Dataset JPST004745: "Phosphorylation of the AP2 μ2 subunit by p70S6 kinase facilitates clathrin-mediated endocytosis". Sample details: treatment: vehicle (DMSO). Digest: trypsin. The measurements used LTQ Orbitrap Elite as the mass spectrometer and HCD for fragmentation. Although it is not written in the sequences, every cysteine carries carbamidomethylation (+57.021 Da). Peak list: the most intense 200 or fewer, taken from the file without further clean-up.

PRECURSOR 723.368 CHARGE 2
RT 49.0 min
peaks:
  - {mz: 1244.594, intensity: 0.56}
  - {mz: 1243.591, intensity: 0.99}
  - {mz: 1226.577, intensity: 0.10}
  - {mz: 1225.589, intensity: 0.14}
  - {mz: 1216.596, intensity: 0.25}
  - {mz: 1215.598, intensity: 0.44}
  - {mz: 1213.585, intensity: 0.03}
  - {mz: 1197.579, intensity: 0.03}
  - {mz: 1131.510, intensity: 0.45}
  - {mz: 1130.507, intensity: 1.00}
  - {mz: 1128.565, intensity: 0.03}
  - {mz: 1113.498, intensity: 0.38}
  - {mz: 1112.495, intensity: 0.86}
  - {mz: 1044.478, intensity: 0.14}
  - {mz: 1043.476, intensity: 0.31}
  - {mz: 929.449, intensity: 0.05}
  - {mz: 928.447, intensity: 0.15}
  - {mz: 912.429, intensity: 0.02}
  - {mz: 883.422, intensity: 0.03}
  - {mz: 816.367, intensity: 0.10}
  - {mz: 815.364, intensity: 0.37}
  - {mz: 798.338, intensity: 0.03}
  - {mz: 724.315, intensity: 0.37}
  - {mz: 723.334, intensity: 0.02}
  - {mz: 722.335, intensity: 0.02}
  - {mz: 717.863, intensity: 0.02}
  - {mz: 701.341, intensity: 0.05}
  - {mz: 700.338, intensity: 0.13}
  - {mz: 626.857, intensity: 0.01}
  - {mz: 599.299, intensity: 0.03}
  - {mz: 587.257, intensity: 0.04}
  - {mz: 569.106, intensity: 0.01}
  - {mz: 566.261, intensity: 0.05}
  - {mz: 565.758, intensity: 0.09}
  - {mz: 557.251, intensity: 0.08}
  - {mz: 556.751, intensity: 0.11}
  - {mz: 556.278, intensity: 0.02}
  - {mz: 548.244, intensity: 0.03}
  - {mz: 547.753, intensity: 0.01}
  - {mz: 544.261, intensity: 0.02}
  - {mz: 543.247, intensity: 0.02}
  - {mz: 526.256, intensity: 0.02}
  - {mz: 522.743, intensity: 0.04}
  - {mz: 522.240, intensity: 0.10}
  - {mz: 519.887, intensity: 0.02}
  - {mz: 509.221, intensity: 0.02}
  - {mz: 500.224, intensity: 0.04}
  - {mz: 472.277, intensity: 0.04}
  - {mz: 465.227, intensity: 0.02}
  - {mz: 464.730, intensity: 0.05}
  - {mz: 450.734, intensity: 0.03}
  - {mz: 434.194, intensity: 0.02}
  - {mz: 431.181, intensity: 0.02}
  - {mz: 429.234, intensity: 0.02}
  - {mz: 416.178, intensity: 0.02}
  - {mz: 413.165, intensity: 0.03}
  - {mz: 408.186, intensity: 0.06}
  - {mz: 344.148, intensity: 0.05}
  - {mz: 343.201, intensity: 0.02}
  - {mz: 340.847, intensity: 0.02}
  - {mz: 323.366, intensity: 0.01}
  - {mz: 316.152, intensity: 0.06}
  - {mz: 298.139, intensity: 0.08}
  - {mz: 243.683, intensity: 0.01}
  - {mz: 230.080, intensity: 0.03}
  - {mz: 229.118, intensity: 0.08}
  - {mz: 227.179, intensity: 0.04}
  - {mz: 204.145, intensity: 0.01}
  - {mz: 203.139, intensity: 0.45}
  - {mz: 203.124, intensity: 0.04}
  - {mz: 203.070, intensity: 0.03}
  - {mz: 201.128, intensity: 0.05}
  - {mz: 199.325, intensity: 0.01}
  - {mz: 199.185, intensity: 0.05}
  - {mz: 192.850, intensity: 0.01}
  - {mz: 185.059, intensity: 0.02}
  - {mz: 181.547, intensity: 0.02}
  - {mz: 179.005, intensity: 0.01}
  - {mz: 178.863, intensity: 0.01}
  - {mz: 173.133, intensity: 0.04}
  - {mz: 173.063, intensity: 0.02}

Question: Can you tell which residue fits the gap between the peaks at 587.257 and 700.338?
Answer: Measured gap 113.081 versus residue mass 113.084: a match to leucine or isoleucine (L/I).

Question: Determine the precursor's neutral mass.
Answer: Result 1444.721 Da; calc: (m/z − 1.00728) × 2.

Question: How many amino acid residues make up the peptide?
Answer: Its length is 13 residues.

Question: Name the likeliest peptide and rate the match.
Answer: DNNRSLDLDSIIA (confidence 99%)

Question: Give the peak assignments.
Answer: [(1130.51, "b10"), (1243.59, "b11"), (1112.50, "b10-H2O"), (1244.59, "b11 isotope"), (1131.51, "b10 isotope"), (203.14, "y2"), (1215.60, "a11"), (1113.50, "b10-H2O isotope"), (815.36, "b7"), (1043.48, "b9"), (1216.60, "a11 isotope"), (928.45, "b8"), (1225.59, "b11-H2O"), (1044.48, "b9 isotope"), (700.34, "b6"), (556.75, "b10-H2O++"), (1226.58, "b11-NH3"), (522.24, "b9++"), (816.37, "b7 isotope"), (565.76, "b10++"), (229.12, "int LD"), (557.25, "b10-H2O++ isotope"), (298.14, "int SLD-H2O"), (316.15, "int SLD"), (408.19, "b7++"), (929.45, "b8 isotope"), (701.34, "b6 isotope"), (566.26, "b10++ isotope"), (464.73, "b8++"), (344.15, "int DLD"), (500.22, "b4"), (522.74, "b9++ isotope"), (587.26, "b5"), (798.34, "b7-NH3"), (230.08, "b2"), (429.23, "int SLDL"), (465.23, "b8++ isotope"), (204.15, "y2 isotope")]

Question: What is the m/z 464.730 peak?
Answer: The signal at m/z 464.730 corresponds to b8++, namely the first 8 residues (DNNRSLDL), charge 2+.